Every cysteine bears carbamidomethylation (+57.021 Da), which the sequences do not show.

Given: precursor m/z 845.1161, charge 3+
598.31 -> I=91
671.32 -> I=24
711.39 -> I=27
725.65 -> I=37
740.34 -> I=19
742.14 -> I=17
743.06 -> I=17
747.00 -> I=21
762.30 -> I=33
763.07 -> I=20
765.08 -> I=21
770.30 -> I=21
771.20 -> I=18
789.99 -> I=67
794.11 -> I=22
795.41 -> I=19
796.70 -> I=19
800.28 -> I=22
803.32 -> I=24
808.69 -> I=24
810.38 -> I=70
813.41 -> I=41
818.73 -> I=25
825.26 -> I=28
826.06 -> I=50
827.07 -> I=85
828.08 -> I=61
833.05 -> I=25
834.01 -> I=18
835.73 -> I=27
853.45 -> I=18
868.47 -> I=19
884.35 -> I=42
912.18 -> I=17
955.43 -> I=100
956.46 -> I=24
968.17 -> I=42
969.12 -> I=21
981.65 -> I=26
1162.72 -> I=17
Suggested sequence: (+42.01)-ADSAAAAAAAAAQPSTVGQAVIPLVNR
Estimated probability: 90%
Modified residues: acetylation on the N-terminus
Chemical formula: C108H181N33O37
Calculated monoisotopic mass: 2532.3296 Da
Precursor mass error: -1.2 ppm
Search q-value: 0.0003
Neutral mass: 2532.326 Da
Residues the ladder does not order: A1-A8, Q13-Q19, P23-R27
Fragment assignments:
598.31 y5
671.32 b8
711.39 y6
725.65 y14(2+) or b17-H2O(2+)
742.14 b9
789.99 y15(2+)
795.41 b10-H2O
810.38 y7
813.41 b10
827.07 b19(2+)
853.45 b20-H2O(2+)
884.35 b11
912.18 b21(2+)
955.43 b12
956.46 b12 M+1

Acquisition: Protease: trypsin. Note that fragmentation was by CID. Fragment masses are of low resolution, good to about 0.5 m/z.